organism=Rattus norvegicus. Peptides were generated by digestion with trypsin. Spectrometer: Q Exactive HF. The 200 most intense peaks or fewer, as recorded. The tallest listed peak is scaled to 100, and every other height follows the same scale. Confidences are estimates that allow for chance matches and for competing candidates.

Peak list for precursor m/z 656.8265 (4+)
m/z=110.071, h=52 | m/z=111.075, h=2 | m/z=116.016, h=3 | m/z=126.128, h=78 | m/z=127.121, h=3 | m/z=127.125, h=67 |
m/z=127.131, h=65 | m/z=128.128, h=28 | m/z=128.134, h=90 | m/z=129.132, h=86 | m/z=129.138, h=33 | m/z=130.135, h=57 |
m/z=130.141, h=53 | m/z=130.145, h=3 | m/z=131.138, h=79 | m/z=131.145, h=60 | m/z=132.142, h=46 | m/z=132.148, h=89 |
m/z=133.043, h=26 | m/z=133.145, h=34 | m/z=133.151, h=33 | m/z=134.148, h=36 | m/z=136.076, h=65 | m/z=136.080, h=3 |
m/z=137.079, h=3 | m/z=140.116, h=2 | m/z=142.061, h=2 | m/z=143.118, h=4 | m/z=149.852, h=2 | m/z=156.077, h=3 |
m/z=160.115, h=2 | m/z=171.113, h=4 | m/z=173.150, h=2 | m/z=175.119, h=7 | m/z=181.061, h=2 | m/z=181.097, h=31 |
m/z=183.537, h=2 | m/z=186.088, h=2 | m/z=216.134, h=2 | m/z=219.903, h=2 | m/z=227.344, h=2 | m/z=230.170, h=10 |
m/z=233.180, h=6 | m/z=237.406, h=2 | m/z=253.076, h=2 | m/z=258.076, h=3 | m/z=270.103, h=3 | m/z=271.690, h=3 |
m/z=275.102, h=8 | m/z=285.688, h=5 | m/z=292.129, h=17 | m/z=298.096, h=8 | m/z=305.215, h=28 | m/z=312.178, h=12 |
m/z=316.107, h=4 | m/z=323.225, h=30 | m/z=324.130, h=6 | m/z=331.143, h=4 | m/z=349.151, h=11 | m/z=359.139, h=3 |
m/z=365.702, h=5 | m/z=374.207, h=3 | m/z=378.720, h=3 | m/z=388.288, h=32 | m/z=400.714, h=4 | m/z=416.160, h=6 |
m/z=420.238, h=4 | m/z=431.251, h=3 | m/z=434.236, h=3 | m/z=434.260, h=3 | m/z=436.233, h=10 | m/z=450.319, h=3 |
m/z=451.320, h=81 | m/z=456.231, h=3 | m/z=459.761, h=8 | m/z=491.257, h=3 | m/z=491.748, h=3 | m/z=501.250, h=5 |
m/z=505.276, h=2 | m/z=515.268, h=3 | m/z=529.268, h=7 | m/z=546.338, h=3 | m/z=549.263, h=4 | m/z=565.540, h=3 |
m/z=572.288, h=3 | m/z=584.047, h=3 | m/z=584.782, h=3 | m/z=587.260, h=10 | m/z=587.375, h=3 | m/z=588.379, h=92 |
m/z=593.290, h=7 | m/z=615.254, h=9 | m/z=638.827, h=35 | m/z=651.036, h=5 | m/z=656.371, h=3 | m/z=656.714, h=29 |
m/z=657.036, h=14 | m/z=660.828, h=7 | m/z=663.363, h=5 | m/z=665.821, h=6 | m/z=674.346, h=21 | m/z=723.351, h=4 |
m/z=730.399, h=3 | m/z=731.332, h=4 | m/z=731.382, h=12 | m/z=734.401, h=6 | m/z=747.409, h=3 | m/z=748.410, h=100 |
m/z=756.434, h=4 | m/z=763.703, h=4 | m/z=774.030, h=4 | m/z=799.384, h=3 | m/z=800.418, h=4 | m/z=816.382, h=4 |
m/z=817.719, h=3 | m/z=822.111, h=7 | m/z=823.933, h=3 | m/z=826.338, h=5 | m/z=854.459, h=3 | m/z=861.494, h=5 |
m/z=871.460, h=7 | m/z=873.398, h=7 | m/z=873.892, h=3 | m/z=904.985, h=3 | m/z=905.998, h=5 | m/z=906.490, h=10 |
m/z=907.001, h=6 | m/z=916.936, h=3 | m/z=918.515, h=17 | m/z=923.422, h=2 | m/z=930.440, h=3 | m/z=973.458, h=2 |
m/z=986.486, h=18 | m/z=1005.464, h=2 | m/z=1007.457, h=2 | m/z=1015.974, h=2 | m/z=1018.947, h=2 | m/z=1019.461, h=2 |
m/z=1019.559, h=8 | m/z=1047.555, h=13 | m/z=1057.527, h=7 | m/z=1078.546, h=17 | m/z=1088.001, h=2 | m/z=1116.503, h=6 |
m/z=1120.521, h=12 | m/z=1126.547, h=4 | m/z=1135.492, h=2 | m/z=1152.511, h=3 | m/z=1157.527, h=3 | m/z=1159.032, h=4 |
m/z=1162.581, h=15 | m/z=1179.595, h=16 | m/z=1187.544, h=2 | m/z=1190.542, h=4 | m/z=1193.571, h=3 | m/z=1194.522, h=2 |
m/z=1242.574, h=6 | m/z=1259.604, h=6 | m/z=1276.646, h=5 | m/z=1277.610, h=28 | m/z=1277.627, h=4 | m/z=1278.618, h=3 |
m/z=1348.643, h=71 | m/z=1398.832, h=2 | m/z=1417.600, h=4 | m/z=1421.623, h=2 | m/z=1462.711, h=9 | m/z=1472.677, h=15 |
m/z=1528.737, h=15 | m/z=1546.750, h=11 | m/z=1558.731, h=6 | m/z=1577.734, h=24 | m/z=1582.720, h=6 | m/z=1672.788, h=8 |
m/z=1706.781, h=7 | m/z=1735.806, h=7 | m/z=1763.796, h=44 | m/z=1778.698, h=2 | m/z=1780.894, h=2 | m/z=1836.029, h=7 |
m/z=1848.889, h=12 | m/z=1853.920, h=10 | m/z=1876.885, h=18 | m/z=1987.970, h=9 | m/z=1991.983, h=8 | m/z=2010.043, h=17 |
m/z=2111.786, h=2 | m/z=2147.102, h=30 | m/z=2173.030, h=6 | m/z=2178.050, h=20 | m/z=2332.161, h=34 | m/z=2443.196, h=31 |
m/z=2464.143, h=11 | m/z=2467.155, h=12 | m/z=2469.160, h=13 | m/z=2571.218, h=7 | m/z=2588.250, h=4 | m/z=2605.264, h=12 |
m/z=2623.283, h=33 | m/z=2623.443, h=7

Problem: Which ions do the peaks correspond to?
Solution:
* 451.320 = y1
* 588.379 = y2
* 748.410 = y3
* 861.494 = y4
* 431.251 = y4++
* 918.515 = y5
* 459.761 = y5++
* 1078.546 = y6
* 1179.595 = y7
* 1276.646 = y8
* 638.827 = y8++
* 674.346 = y9++
* 1462.711 = y10
* 1577.734 = y11
* 2010.043 = y12
* 2147.102 = y13
* 584.047 = y15++++
* 292.129 = b2
* 349.151 = b3
* 615.254 = b5
* 1047.555 = b6
* 1162.581 = b7
* 1277.610 = b8
* 1348.643 = b9
* 723.351 = b10++
* 1546.750 = b11
* 1706.781 = b12
* 1763.796 = b13
* 1876.885 = b14
* 730.399 = y3-H2O
* 731.382 = y3-NH3
* 2443.196 = y16-H2O
* 275.102 = b2-NH3
* 331.143 = b3-H2O
* 1259.604 = b8-H2O
* 665.821 = b9-H2O++
* 1528.737 = b11-H2O
* 873.398 = b13-H2O++
* 930.440 = b14-NH3++
* 587.260 = a5
* 1019.559 = a6
* 1735.806 = a13
* 1848.889 = a14
* 143.118 = internal-GI-CO
* 171.113 = internal-GI
* 186.088 = internal-QG
* 270.103 = internal-C[+57.0215]H-CO
* 298.096 = internal-C[+57.0215]H
* 324.130 = internal-GEH
* 359.139 = internal-PTC[+57.0215]
* 416.160 = internal-PTC[+57.0215]G
* 663.363 = internal-K[+304.2071]DD
* 734.401 = internal-K[+304.2071]DDA
* 756.434 = internal-GEHK[+304.2071]
* 800.418 = internal-HK[+304.2071]DD
* 110.071 = immonium H
* 133.043 = immonium C(cam)
* 136.076 = immonium Y
* 305.215 = cleaved tag
* 126.128 = reporter
* 127.121 = reporter
* 127.125 = reporter
* 127.131 = reporter
* 128.128 = reporter
* 128.134 = reporter
* 129.132 = reporter
* 129.138 = reporter
* 130.135 = reporter
* 130.141 = reporter
* 130.145 = reporter
* 131.138 = reporter
* 131.145 = reporter
* 132.142 = reporter
* 132.148 = reporter
* 133.145 = reporter
* 133.151 = reporter
* 134.148 = reporter
* 111.075 = immonium H isotope
* 137.079 = immonium Y isotope
* 873.892 = b13-H2O++ isotope
* 1278.618 = b8 isotope

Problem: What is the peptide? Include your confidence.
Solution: YQGEHK[+304.2071]DDAPTC[+57.0215]GIC[+57.0215]HK[+304.2071] (99%)